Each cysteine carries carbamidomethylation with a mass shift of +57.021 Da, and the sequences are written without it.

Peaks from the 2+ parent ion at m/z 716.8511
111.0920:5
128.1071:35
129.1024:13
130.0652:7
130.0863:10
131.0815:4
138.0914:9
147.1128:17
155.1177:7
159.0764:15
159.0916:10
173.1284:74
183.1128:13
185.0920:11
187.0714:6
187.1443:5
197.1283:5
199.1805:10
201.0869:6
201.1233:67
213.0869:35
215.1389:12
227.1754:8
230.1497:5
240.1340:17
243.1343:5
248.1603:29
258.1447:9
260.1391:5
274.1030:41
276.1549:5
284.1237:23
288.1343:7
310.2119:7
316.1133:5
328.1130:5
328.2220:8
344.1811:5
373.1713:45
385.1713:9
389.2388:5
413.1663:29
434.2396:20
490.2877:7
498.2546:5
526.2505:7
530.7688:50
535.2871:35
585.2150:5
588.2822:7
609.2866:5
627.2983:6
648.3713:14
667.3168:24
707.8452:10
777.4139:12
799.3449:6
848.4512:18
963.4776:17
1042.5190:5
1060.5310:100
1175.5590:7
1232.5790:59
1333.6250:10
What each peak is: 147.1128 is y1 +K, 248.1603 is y2 +T, 434.2396 is y3 +W, 535.2871 is y4 +T, 648.3713 is y5 +I, 777.4139 is y6 +E, 848.4512 is y7 +A, 963.4776 is y8 +D, 1060.5310 is y9 +P, 530.7688 is y9^2, 1175.5590 is y10 +D, 588.2822 is y10^2, 1232.5790 is y11 +G, 1333.6250 is y12 +T, 667.3168 is y12^2, 201.1233 is b2 +VT, 258.1447 is b3 +G, 373.1713 is b4 +D, 129.1024 is y1-H2O, 130.0863 is y1-NH3, 1042.5190 is y9-H2O, 183.1128 is b2-H2O, 240.1340 is b3-H2O, 173.1284 is a2, 230.1497 is a3, 707.8452 is prec-H2O^2, 131.0815 is TG-CO internal, 159.0764 is TG internal, 185.0920 is DP-CO internal, 187.0714 is DA internal, 187.1443 is IT-CO internal, 197.1283 is IT-H2O internal, 201.0869 is AE internal, 213.0869 is DP internal, 215.1389 is IT internal, 243.1343 is EI internal, 260.1391 is TW-CO internal, 274.1030 is TGD internal, 284.1237 is PDA internal, 288.1343 is TW internal, 316.1133 is DAE internal, 328.1130 is DPD internal, 344.1811 is EIT internal, 413.1663 is PDAE internal, 526.2505 is PDAEI internal, 627.2983 is PDAEIT internal, 159.0916 is immonium W
What it could be:
* VTGDPDAEITWTK	0.99
PTMs: none
Formula: C63H97N15O23
Theoretical neutral mass: 1431.6882 Da
Backbone bonds with an ion: 12 of 12

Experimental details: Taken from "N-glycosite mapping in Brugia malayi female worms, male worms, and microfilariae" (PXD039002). The biological source of the sample is Brugia malayi. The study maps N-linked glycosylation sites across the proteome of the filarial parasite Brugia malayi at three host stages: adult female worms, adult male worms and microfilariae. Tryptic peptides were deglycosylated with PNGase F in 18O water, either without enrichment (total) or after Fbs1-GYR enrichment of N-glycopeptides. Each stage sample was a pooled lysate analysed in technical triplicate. Worm lysis in SDS/DTT, FASP trypsin digestion, optional Fbs1-GYR N-glycopeptide enrichment, PNGase F deglycosylation in 18O water; nanoLC C18 (Aurora 25 cm) 180 min gradient, Q Exactive, top-10 stepped-energy HCD, technical triplicates. Conditions of this sample: material: whole worms; time: adult male; treatment: PNGase F deglycosylation in 18O water; extract: total tryptic peptides (no enrichment). Proteolytic enzyme: trypsin. Source instrument: Q Exactive.